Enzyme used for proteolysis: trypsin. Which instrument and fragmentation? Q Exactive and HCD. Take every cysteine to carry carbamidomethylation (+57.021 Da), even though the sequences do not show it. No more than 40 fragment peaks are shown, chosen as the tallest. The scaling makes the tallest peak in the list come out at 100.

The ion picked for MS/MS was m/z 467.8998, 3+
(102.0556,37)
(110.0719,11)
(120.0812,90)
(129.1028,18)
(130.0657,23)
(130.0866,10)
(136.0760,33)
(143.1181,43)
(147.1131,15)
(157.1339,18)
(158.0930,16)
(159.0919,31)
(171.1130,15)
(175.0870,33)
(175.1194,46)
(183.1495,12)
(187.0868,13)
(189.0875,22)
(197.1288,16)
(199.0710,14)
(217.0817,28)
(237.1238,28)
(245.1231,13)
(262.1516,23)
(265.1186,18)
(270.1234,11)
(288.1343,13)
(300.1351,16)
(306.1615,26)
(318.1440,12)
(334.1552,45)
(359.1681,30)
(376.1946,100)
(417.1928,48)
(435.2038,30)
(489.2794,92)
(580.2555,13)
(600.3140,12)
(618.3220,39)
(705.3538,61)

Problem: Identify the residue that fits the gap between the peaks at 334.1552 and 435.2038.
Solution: The peaks are 101.0486 apart, matching threonine (T) with residue mass 101.0477.

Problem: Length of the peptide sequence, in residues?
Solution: 11 residues in total.

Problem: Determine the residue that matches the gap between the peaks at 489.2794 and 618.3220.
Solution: Gap of 129.0426 observed, consistent with residue mass 129.0426 for glutamate (E).

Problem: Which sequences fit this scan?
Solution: FWTYVSEINSR
Match probability: 99%

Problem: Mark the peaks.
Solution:
- 376.19: y3
- 489.28: y4
- 120.08: imm(F)
- 705.35: y6
- 417.19: b3-H2O
- 175.12: y1
- 334.16: b2
- 618.32: y5
- 102.06: imm(E)
- 136.08: imm(Y)
- 159.09: imm(W)
- 359.17: y3-NH3
- 435.20: b3
- 217.08: int SE
- 237.12: int TY-CO
- 306.16: a2
- 262.15: y2
- 189.09: int SE-CO
- 265.12: int TY
- 158.09: y1-NH3
- 199.07: int SE-H2O
- 580.26: b4-H2O
- 288.13: int WT
- 245.12: y2-NH3
- 600.31: y5-H2O
- 270.12: int WT-H2O

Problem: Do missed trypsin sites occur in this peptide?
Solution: No site was missed.

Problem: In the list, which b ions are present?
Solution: b2 and b3.

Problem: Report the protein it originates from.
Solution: Apolipoprotein Eb (LOC106605689, A0A1S3RXT3), residues 79 to 89 (other genes whose proteins hold it: 1).

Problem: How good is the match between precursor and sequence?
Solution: The mass error is +3.6 ppm, as the calculated m/z is 467.8981.